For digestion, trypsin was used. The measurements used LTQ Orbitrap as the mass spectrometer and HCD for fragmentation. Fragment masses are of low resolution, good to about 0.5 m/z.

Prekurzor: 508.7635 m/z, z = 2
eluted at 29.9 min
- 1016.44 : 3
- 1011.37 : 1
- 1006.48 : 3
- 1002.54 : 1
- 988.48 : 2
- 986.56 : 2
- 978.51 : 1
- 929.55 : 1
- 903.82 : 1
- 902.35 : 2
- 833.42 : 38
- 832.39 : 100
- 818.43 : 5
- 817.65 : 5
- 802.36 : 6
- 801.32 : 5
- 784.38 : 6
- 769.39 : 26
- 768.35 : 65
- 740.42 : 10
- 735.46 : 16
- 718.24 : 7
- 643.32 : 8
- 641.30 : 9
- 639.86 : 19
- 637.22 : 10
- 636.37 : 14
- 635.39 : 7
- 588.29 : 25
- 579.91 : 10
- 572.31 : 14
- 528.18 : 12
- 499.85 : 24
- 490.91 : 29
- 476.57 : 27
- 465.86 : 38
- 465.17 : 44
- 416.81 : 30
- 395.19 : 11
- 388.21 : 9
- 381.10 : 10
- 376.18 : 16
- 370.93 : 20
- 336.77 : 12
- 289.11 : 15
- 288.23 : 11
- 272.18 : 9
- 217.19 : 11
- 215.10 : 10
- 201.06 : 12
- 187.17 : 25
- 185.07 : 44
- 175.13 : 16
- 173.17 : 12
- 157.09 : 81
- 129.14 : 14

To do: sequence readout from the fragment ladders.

A precursor at m/z 508.7635 with charge 2+ means a neutral mass of 1015.512 Da.

y series, C-terminal end first, starting from the mass of water plus a proton (19.018):
y1 175.13: +156.11 = R
y(n) 289.11: +113.98 = maybe N, or G + G
y(n) 376.18: +87.07 = S
y(n) 636.37: +260.19 = a gap consistent with E + M, or F + L/I, or L/I + M(+15.99), or P + Y
y(n) 735.46: +99.09 = V
y(n) 832.39: +96.93 = P
From the last y ion to the whole peptide (MH+): 184.13 = a gap consistent with A + L/I, or P + S

Reading the b ions from the N-terminus, with a proton (1.007) as the start:
b2 185.07: +184.06 = a gap consistent with A + L/I, or P + S
b4 381.10: +196.03 = a gap consistent with P + V
b5 528.18: +147.08 = maybe F, or M(+15.99)
b6 641.30: +113.12 = L/I

Sequence with mass gaps: <gap 184.06>PV<gap 147.08>LS<gap 113.98>R. L = Leu or Ile.

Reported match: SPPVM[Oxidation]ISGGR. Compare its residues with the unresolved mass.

184.06 Da is SP, whose residues add up to 184.085.
147.08 Da is M[Oxidation], whose residues add up to 147.035.
113.98 Da is GG, whose residues add up to 114.043.
Peptide mass: 1015.512 Da (calculated).

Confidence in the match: almost certain, 99%
Ion assignments:
- y1, 175.13
- y3, 289.11
- y4, 376.18
- y6, 636.37
- y7, 735.46
- y8, 832.39
- y8^2, 416.81
- y9^2, 465.17
- b2, 185.07
- b4, 381.10
- b5, 528.18
- b6, 641.30
- y2-NH3, 215.10
- y3-NH3, 272.18
- y7-NH3, 718.24
- a2, 157.09
- prec-H2O^2, 499.85
- y8 isotope, 833.42